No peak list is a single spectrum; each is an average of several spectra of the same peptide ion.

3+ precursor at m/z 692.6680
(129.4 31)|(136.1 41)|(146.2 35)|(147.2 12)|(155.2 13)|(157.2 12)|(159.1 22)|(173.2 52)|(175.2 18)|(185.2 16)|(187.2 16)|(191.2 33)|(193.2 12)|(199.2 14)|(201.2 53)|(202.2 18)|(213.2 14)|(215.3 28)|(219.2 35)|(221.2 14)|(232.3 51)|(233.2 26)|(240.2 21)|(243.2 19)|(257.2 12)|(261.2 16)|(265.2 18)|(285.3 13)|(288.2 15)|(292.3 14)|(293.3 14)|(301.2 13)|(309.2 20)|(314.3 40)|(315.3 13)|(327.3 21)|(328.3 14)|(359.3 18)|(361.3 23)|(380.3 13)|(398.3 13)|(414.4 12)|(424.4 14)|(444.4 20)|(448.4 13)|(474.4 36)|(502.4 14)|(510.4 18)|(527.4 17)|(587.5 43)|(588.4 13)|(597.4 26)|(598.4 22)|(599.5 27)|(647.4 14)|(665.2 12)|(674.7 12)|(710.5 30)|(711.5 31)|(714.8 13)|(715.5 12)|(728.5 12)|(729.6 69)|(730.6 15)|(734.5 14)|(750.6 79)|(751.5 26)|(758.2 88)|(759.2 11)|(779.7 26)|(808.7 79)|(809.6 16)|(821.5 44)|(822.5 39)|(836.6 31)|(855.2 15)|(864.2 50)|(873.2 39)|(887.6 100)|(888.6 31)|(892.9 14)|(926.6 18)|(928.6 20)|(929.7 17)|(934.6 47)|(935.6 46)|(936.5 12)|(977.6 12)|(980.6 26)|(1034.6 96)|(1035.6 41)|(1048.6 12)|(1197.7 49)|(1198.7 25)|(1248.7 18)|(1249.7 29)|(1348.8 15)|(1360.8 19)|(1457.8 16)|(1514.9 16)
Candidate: MSIETGPYYFHYIIEGR, very strong
Modified residues: none; Formula: C97H138N22O27S; Calculated monoisotopic mass: 2074.9822 Da; Order not shown by the fragments: M1-S2
Matched peaks: 136.1 Y immonium | 157.2 y(1)-H2O | 175.2 y(1) | 191.2 a(2) | 201.2 b(2)-H2O | 215.3 y(2)-NH3 | 219.2 b(2) | 232.3 y(2) | 314.3 b(3)-H2O | 361.3 y(3) | 444.4 y(7)++ | 474.4 y(4) | 587.5 y(5) | 588.4 y(5) iso1 | 599.5 y(9)++ | 729.6 y(11)++ | 750.6 y(6) | 751.5 y(6) iso1 | 758.2 y(12)++ | 808.7 y(13)++ | 873.2 y(14)++ | 887.6 y(7) | 888.6 y(7) iso1 | 1034.6 y(8) | 1035.6 y(8) iso1 | 1197.7 y(9) | 1198.7 y(9) iso1 | 1360.8 y(10) | 1457.8 y(11) | 1514.9 y(12)

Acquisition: Organism: Zea mays. Fragmentation method: HCD. Fragment masses are of low resolution, good to about 0.5 m/z.